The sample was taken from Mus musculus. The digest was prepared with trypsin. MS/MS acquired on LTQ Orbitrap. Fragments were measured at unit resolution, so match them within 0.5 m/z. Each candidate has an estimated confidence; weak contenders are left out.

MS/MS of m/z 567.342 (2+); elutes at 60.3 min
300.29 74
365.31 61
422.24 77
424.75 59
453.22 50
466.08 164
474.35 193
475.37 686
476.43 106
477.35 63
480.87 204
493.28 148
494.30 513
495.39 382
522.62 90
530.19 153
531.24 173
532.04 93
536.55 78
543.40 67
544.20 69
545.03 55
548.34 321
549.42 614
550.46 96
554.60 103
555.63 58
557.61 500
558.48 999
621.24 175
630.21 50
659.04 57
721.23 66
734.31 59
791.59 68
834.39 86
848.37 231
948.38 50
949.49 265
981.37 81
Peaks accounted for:
300.29: y2 +FK[+6.0201]
621.24: y5 +AHL
734.31: y6 +I
848.37: y8 +GG
424.75: y8^2
949.49: y9 +T
475.37: y9^2
721.23: b8
834.39: b9 +L
981.37: b10 +F
558.48: precursor-H2O^2
Best hit: ALTGGIAHLFK[+6.0201]
Match probability: 99%
PTMs: a heavy SILAC label on K11
Share of listed intensity explained: 37%
Source protein: Dihydrolipoyl dehydrogenase, mitochondrial (Dld, O08749)
Position in protein: 133-143
Organism: Mus musculus
Observed mass: 1132.669 Da